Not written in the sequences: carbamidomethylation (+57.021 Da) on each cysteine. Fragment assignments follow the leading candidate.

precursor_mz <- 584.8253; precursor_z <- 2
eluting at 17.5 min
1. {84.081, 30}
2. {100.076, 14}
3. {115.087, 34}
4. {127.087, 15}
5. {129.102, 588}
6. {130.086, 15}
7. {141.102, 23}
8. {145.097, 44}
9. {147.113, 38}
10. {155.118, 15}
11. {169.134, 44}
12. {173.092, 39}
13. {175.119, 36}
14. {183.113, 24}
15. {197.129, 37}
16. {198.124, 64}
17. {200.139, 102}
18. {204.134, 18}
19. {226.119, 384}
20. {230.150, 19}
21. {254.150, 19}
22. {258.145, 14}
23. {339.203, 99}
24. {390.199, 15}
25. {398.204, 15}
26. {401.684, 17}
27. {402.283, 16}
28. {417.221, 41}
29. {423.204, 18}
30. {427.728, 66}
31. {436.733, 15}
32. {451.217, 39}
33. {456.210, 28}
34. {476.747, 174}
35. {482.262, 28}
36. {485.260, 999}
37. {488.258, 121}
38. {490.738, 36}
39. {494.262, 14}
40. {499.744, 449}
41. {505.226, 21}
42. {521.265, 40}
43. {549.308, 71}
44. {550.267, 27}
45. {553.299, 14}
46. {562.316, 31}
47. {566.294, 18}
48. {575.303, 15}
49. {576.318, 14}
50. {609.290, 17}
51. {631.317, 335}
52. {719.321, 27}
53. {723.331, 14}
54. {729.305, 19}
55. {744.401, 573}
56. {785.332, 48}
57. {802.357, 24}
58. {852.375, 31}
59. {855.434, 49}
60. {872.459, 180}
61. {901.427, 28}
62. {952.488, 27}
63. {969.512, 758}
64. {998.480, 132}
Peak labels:
175.119  y1
417.221  y3
488.258  y4
631.317  y5
744.401  y6
872.459  y7
436.733  y7^2
969.512  y8
485.260  y8^2
549.308  y9^2
200.139  b2
855.434  y7-NH3
427.728  y7-H2O^2
952.488  y8-NH3
476.747  y8-NH3^2
183.113  b2-NH3
576.318  precursor-NH3^2
198.124  internal PQ-CO
226.119  internal PQ
339.203  internal PQI
482.262  internal PQIE(+14.02)
553.299  internal PQIE(+14.02)A
84.081  K-NH3 immonium
Suggested sequence: AKPQIE(+14.02)ANQR
Certainty: strong
Lower-ranked matches: -
Modified residues: methylation on E6; Formula: C49H85N17O16; Calculated mass: 1167.6360 Da; Share of listed intensity explained: 67%; Neutral mass: 1167.636 Da; Residues the ladder does not order: N8-Q9

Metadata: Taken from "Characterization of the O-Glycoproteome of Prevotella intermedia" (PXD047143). Source organism: Prevotella intermedia ATCC 25611 = DSM 20706. The digestion used trypsin. Instrument of acquisition: Orbitrap Fusion Lumos.